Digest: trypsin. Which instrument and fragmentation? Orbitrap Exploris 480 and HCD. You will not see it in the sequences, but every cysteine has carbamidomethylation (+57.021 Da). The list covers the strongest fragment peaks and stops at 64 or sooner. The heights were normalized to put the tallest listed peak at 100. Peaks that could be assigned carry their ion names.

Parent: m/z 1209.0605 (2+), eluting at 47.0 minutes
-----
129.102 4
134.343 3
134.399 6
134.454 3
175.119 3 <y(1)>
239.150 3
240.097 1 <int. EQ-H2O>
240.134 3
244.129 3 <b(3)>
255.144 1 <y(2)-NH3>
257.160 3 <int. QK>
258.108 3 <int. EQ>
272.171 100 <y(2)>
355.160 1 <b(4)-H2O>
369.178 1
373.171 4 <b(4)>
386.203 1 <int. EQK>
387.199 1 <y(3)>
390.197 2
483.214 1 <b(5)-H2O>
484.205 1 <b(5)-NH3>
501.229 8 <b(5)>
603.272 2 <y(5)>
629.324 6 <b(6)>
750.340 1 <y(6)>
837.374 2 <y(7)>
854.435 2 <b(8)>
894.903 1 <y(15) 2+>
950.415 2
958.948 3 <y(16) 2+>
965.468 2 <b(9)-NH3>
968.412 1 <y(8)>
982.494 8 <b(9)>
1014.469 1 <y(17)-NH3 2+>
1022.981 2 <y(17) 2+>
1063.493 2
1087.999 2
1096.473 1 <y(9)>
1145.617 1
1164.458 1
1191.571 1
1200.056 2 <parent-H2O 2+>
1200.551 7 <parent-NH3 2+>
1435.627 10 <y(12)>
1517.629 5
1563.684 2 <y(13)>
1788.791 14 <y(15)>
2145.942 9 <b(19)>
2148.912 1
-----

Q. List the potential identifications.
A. SGVEQKPQQPQNQMSFSEDPR
Certainty: 99%

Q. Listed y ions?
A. y1, y2, y3, y5, y6, y7, y8, y9, y12, y13, y15, y16 and y17.